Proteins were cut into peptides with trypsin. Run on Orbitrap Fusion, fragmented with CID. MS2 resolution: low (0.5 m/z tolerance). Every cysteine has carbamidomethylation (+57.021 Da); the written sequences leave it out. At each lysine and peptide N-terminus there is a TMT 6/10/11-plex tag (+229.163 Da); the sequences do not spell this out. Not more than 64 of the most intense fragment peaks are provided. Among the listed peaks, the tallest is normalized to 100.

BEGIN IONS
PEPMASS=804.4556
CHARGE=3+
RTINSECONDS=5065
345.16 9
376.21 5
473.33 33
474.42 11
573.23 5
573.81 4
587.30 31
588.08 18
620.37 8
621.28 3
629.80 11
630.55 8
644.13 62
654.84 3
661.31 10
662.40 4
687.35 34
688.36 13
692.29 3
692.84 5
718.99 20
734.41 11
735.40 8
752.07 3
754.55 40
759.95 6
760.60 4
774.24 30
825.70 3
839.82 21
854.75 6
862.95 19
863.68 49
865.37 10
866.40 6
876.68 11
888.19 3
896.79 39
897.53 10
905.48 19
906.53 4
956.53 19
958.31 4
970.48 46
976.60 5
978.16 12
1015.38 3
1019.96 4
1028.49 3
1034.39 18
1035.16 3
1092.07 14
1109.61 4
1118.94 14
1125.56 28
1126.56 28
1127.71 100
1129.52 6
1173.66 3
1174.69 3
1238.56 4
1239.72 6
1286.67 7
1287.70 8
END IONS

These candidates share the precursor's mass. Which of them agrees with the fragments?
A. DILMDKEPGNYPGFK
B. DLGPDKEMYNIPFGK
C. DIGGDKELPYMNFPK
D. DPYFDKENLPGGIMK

C

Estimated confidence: near certain
Fragment assignments: y1 at 376.21 | y2 at 473.33 | y3 at 620.37 | y4 at 734.41 | y5 at 865.37 | y6 at 1028.49 | y7 at 1125.56 | y8 at 1238.56 | y10(2+) at 862.95 | y14(2+) at 1034.39 | b1 at 345.16 | b5 at 687.35 | b7 at 1173.66 | b7(2+) at 587.30 | b8 at 1286.67 | b8(2+) at 644.13 | b10(2+) at 774.24 | b11(2+) at 839.82 | b12(2+) at 896.79 | b13(2+) at 970.48 | y2 13C at 474.42 | y3 13C at 621.28 | b5 13C at 688.36 | y5 13C at 866.40 | b7 13C at 1174.69